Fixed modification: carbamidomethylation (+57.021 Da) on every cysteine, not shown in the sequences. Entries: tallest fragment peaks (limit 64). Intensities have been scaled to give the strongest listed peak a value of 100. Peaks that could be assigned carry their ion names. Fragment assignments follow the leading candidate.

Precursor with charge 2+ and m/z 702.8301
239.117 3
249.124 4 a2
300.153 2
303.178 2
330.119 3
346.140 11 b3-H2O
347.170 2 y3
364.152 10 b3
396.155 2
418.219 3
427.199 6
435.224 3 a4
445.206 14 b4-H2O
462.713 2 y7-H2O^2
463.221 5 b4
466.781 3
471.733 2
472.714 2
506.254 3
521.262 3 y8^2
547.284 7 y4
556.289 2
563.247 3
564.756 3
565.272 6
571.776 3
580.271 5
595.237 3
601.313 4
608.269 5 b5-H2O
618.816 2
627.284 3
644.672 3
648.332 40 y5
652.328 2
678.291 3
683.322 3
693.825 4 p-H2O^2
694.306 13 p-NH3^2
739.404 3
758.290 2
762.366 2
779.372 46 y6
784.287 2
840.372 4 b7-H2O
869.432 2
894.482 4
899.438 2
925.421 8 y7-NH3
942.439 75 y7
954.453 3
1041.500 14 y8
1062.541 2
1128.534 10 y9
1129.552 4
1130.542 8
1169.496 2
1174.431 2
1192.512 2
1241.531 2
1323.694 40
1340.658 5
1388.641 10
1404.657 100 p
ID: EFSVYMTK[Lactyl]DGR (confidence 90%)
Modified residues: lactylation on K8 | Formula: C61H93N15O21S | Mass error: +4.6 ppm | Cleavages seen: 7 of 10 | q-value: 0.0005 | Protein match: Aspartate aminotransferase, mitochondrial (Got2, P05202) | Location: 397-407 | Taxon: Mus musculus | Precursor neutral mass: 1403.646 Da

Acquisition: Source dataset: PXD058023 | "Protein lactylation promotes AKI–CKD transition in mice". Species of origin: Mus musculus. Sample details: material: kidney. Proteins were subjected to digestion with trypsin. MS instrument: timsTOF Pro. Multiply charged fragments may be listed at their singly charged m/z, since the data were charge-deconvoluted.